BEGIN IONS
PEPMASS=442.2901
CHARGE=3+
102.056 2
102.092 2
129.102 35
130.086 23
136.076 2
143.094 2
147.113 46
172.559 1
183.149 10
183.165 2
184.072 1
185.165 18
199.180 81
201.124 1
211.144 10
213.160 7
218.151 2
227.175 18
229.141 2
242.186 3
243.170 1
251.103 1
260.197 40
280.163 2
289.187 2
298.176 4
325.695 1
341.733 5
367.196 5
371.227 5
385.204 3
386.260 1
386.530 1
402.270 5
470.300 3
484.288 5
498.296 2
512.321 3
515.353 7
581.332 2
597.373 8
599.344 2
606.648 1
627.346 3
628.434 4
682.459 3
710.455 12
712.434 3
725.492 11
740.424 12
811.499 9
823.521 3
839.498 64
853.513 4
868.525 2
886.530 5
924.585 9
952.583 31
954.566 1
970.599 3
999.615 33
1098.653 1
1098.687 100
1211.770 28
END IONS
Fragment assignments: 147.113 is y1 | 260.197 is y2 | 386.260 is y6 2+ | 886.530 is y7 | 999.615 is y8 | 1098.687 is y9 | 1211.770 is y10 | 227.175 is b2 | 710.455 is b6 | 129.102 is y1-H2O | 130.086 is y1-NH3 | 242.186 is y2-H2O | 243.170 is y2-NH3 | 371.227 is y3-H2O | 868.525 is y7-H2O | 199.180 is a2 | 682.459 is a6 | 185.165 is internal-IV-CO | 213.160 is internal-IV | 484.288 is internal-VLDR | 512.321 is internal-RLIE | 102.056 is immonium E
Putative peptide: LIVLDRLIELK
Posterior probability: 99%
Monoisotopic mass: 1323.8490 Da
Error: -0.4 ppm
Share of listed intensity explained: 65%
Bond coverage: 8 of 10
Source protein: Coatomer subunit beta (copb1, Q66HV4)
Residues: 299-309
Taxon: Danio rerio

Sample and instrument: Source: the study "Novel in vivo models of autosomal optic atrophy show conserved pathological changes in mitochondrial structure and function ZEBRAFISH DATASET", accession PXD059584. The sample was sourced from Danio rerio. The sample: material: larval heads. Protein digestion was performed with trypsin. The instrument in this experiment was Q Exactive. Fragment m/z values are singly charged equivalents where a charge could be assigned, and as recorded otherwise.